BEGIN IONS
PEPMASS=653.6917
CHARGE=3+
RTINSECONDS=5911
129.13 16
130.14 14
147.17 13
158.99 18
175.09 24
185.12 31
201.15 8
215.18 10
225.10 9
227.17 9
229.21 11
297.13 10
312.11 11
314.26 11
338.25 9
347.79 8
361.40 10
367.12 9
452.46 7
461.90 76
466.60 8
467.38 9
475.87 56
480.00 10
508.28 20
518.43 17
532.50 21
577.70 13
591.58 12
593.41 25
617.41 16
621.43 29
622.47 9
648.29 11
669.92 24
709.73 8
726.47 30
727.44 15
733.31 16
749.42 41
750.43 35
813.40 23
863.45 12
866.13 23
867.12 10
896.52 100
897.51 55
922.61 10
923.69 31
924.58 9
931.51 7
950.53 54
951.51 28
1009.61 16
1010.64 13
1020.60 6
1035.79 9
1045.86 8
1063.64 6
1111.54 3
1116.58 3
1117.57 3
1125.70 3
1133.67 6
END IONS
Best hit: IDLLRDSHIFQLFWR
Confidence in the match: 99%
Close rivals: nothing close
PTMs: none
Intensity explained: 60%
Protein match: E3 ubiquitin-protein ligase RNF213 (RNF213, Q63HN8)
Position in protein: 1224-1238
Residues the ladder does not order: L3-D6, F13-W14
Ion assignments: {"158.99": "W immonium", "175.09": "y1", "201.15": "a2", "229.21": "b2", "314.26": "a3", "475.87": "b8^2", "508.28": "y3", "532.50": "b9^2", "577.70": "y13^3", "593.41": "b5-H2O", "617.41": "y9^2", "621.43": "y4", "622.47": "y4 M+1", "669.92": "b11^2", "726.47": "b6 or b12^2", "749.42": "y5", "813.40": "b7", "866.13": "y13^2", "896.52": "y6", "897.51": "y6 M+1", "923.69": "y14^2", "950.53": "b8", "951.51": "b8 M+1", "1009.61": "y7", "1010.64": "y7 M+1", "1063.64": "b9"}

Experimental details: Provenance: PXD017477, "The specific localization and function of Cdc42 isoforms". The sample analysed here came from Homo sapiens. Conditions of this sample: strain: HEK; material: cell lysate; extract: GFP-Trap immunoprecipitation, on-bead trypsin/LysC digest; time: 2 days after transfection. Digestion of the proteins employed trypsin. Fragmentation: HCD; instrument: Orbitrap Fusion. Fragments were measured at unit resolution, so match them within 0.5 m/z.